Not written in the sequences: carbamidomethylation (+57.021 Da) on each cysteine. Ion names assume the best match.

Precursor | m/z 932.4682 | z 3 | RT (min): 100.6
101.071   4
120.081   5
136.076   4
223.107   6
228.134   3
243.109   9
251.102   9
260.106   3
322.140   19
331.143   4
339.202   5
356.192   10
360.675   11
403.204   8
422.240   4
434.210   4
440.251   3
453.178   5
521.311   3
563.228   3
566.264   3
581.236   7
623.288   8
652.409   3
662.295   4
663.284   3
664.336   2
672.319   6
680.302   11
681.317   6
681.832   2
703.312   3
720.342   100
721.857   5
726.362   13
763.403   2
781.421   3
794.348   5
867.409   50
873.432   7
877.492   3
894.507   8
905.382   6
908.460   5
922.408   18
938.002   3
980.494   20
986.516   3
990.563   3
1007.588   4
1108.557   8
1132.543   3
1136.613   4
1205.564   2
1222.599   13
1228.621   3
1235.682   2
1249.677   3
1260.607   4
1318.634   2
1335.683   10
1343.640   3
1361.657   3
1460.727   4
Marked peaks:
immonium Q: 101.071
immonium F: 120.081
immonium Y: 136.076
a2: 223.107
QV internal: 228.134
NQ internal: 243.109
b2: 251.102
MQ internal: 260.106
b3: 322.140
AMQ internal: 331.143
QPL internal: 339.202
LNQ internal: 356.192
y7++: 360.675
y4: 403.204
y8++: 434.210
PLQT internal: 440.251
b4: 453.178
b5-H2O: 563.228
y5: 566.264
b5: 581.236
y6: 623.288
b6-H2O: 662.295
b6-NH3: 663.284
b6: 680.302
y7-NH3: 703.312
y7: 720.342
b7: 794.348
y8: 867.409
b8-NH3: 905.382
b8: 922.408
y9: 980.494
y10: 1108.557
b10: 1132.543
y11-NH3: 1205.564
y11: 1222.599
y22-H2O++: 1228.621
b11: 1260.607
y12-NH3: 1318.634
y12: 1335.683
b12-H2O: 1343.640
b12: 1361.657
b13: 1460.727
Possible peptides:
1. SYAMQVNQPLQTVLNQLFPGYGNGR, 99%
Modified residues: none
Elemental formula: C124H191N35O37S
Mass error: -1.2 ppm
Matched intensity: 81%
Cleavages seen: 19 of 24
Neutral mass: 2794.383 Da
Order taken from the database: S1-Y2, P9-L10, G22-R25

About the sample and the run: The sample was prepared from Homo sapiens. Recorded for this sample: strain: Jurkat; extract: K-GG peptide immunoprecipitation; method: SILAC triple labelling (light/medium/heavy), basic reversed-phase fractionation; fraction: basic reversed-phase fraction 8. Cleaved with trypsin. Acquired with HCD fragmentation.